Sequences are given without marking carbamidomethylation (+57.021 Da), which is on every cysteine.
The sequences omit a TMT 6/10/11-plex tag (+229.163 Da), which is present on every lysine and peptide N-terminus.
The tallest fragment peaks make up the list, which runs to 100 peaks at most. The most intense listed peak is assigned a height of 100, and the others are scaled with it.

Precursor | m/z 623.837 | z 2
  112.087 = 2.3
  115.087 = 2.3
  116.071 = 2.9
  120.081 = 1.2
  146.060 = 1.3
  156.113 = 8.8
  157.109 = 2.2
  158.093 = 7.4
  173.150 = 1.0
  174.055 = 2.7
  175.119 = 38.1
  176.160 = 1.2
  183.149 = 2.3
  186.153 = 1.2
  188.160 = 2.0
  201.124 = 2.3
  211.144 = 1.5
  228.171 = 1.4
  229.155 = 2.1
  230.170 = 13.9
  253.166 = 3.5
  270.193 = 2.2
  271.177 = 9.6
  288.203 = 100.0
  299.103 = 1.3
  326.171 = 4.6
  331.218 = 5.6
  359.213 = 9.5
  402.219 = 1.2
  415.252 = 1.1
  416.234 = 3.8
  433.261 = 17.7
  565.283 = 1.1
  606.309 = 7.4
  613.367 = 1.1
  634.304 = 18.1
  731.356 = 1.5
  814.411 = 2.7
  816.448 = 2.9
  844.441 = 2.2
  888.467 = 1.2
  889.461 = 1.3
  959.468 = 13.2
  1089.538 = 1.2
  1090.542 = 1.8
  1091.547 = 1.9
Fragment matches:
175.119 → y(1)
288.203 → y(2)
613.367 → y(5)
359.213 → b(1)
416.234 → b(2)
634.304 → b(3)
731.356 → b(4)
844.441 → b(5)
959.468 → b(6)
157.109 → y(1)-H2O
158.093 → y(1)-NH3
270.193 → y(2)-H2O
271.177 → y(2)-NH3
814.411 → y(6)-NH3
331.218 → a(1)
606.309 → a(3)
816.448 → a(5)
183.149 → int PL-CO
211.144 → int PL
326.171 → int PLD
112.087 → imm(R-NH3)
230.170 → intact tag
Candidate peptides:
1) EGW[Dioxidation]PLDIR	highly likely, 90%
Modifications: dioxidation on W3; Matched intensity: 80%; Bond coverage: 7 of 7; Protein: Aconitate hydratase, mitochondrial (Aco2, Q99KI0); Species: Mus musculus; Measured neutral mass: 1245.659 Da

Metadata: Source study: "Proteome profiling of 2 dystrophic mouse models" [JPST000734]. The biological source of the sample is Mus musculus. Experimental condition: strain: C57BL/6 background; material: tibialis anterior muscle; health: mixed: healthy and Duchenne muscular dystrophy models; multiplexed genotypes: wild type, mdx, mdx52 (3 mice each); fraction: IEF fraction 32. The proteins were cleaved with trypsin. Recorded with HCD fragmentation (instrument: Q Exactive).